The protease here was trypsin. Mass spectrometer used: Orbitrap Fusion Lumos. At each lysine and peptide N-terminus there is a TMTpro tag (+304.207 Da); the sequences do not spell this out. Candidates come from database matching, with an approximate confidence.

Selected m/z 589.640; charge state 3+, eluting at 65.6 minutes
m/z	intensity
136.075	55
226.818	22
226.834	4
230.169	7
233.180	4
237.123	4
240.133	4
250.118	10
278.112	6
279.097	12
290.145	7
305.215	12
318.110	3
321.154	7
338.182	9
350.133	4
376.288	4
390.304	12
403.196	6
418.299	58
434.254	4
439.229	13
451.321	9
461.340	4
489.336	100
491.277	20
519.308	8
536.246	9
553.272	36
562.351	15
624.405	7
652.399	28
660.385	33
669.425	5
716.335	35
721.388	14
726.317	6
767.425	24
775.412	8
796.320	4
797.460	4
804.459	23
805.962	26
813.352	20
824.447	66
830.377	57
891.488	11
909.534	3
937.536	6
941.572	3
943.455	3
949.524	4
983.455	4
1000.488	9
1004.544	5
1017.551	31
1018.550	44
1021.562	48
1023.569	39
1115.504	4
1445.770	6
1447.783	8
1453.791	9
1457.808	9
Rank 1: LAYDGLNYNTYR
Certainty: 0.99
PTMs: only the fixed ones; Elemental formula: C74[13C]7H120N18[15N]2O24; Share of listed intensity explained: 57%; Backbone bonds with an ion: 10 of 11; Observed mass: 1765.898 Da; Order not shown by the fragments: Y11-R12
Ions assigned:
ion	m/z
immonium Y	136.075
internal-NY-CO	250.118
internal-NY	278.112
internal-YD	279.097
whole tag	305.215
y2-NH3	321.154
y2	338.182
internal-AYD	350.133
a1	390.304
b1	418.299
y3	439.229
a2	461.340
b2	489.336
y4-NH3	536.246
y4	553.272
a3	624.405
b3	652.399
y5	716.335
b4	767.425
y6-NH3	813.352
b5	824.447
y6	830.377
a6	909.534
b6	937.536
y7	943.455
y8-NH3	983.455
y8	1000.488
y9	1115.504
Another precursor seems to contribute: VDAMVALR, 2+, precursor 589.85. Ions: b2 519.308, y6 660.385, b4 721.388, y7 775.412, b6 891.488